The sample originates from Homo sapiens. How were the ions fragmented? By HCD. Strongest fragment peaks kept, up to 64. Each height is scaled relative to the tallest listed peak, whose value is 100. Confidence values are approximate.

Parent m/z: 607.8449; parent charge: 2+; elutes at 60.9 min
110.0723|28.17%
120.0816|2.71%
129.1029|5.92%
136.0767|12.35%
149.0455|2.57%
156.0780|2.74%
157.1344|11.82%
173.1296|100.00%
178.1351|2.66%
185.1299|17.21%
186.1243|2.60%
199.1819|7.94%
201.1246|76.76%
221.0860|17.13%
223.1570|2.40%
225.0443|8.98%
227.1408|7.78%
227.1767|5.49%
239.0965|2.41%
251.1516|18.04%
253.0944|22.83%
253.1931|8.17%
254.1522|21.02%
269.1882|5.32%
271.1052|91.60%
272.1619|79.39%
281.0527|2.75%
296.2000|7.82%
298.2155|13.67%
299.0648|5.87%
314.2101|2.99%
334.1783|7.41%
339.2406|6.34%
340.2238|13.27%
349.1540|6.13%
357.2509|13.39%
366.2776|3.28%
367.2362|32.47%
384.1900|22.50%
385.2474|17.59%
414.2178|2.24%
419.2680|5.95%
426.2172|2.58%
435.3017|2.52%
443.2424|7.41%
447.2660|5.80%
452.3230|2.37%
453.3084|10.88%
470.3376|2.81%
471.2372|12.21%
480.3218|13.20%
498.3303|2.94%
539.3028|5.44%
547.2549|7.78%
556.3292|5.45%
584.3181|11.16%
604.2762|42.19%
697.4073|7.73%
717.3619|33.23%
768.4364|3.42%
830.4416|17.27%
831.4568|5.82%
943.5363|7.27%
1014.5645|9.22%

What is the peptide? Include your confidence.
* SLALLLGYLHD: almost certain, 99%

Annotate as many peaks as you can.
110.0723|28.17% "immonium H"
120.0816|2.71% "?"
129.1029|5.92% "?"
136.0767|12.35% "immonium Y"
149.0455|2.57% "?"
156.0780|2.74% "?"
157.1344|11.82% "int LA-CO"
173.1296|100.00% "a2"
178.1351|2.66% "?"
185.1299|17.21% "int LA"
186.1243|2.60% "?"
199.1819|7.94% "int LL-CO"
201.1246|76.76% "b2"
221.0860|17.13% "?"
223.1570|2.40% "int LH-CO"
225.0443|8.98% "?"
227.1408|7.78% "?"
227.1767|5.49% "int LL"
239.0965|2.41% "?"
251.1516|18.04% "int LH"
253.0944|22.83% "y2-H2O"
253.1931|8.17% "?"
254.1522|21.02% "b3-H2O"
269.1882|5.32% "?"
271.1052|91.60% "y2"
272.1619|79.39% "b3"
281.0527|2.75% "?"
296.2000|7.82% "?"
298.2155|13.67% "int LAL"
299.0648|5.87% "?"
314.2101|2.99% "?"
334.1783|7.41% "int LGY"
339.2406|6.34% "?"
340.2238|13.27% "?"
349.1540|6.13% "?"
357.2509|13.39% "a4"
366.2776|3.28% "?"
367.2362|32.47% "b4-H2O"
384.1900|22.50% "y3"
385.2474|17.59% "b4"
414.2178|2.24% "int YLH"
419.2680|5.95% "?"
426.2172|2.58% "?"
435.3017|2.52% "?"
443.2424|7.41% "?"
447.2660|5.80% "int LLGY"
452.3230|2.37% "?"
453.3084|10.88% "?"
470.3376|2.81% "a5"
471.2372|12.21% "int GYLH"
480.3218|13.20% "b5-H2O"
498.3303|2.94% "b5"
539.3028|5.44% "?"
547.2549|7.78% "y4"
556.3292|5.45% "?"
584.3181|11.16% "?"
604.2762|42.19% "y5"
697.4073|7.73% "?"
717.3619|33.23% "y6"
768.4364|3.42% "?"
830.4416|17.27% "y7"
831.4568|5.82% "?"
943.5363|7.27% "y8"
1014.5645|9.22% "y9"

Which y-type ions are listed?
y2, y3, y4, y5, y6, y7, y8 and y9.

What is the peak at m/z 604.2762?
m/z 604.2762 is y5: the last 5 residues (GYLHD), charge 1+.

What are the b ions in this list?
b2, b3, b4 and b5.

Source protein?
Mortality factor 4-like protein 2 (MORF4L2, Q15014), residues 248 to 258.